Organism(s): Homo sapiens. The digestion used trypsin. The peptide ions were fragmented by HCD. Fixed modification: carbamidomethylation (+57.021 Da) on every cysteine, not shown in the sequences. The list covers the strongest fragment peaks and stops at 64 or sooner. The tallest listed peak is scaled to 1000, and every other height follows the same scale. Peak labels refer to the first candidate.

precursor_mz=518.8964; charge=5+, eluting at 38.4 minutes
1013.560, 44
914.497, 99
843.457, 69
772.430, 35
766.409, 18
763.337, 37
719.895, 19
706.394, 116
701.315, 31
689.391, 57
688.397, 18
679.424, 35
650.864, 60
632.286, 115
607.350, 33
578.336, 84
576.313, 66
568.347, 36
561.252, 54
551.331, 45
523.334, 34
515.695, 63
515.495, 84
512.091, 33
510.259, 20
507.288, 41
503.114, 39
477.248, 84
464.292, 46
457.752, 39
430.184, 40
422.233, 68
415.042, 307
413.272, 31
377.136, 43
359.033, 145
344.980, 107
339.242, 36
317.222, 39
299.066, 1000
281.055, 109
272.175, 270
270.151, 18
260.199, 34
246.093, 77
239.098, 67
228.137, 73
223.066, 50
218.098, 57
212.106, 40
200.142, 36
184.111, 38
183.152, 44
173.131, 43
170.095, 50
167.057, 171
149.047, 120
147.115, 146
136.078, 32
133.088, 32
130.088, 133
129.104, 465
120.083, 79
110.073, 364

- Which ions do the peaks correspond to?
  110.073 -> immonium H | 120.083 -> immonium F | 129.104 -> y1-H2O | 130.088 -> y1-NH3 | 147.115 -> y1 | 212.106 -> b2-H2O | 228.137 -> b4(2+) | 260.199 -> y2 | 317.222 -> y3 | 339.242 -> internal KPL | 422.233 -> y7(2+) | 457.752 -> y8(2+) | 464.292 -> y4 | 507.288 -> y9(2+) | 515.495 -> parent-NH3(5+) | 515.695 -> parent-NH3(5+) M+1 | 551.331 -> b5-NH3 | 568.347 -> b5 | 578.336 -> y5 | 607.350 -> y11(2+) | 650.864 -> y12(2+) | 679.424 -> b6-NH3 | 689.391 -> b12(2+) | 706.394 -> y6 | 843.457 -> y7 | 914.497 -> y8 | 1013.560 -> y9

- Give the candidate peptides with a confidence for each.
  QTKPLKVQVMHSSIVAHQNFGLK (99%)

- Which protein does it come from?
  E3 ubiquitin-protein ligase UBR2 (UBR2, Q8IWV8), residues 294 to 316.

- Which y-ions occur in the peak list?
  y1, y2, y3, y4, y5, y6, y7, y8, y9, y11 and y12.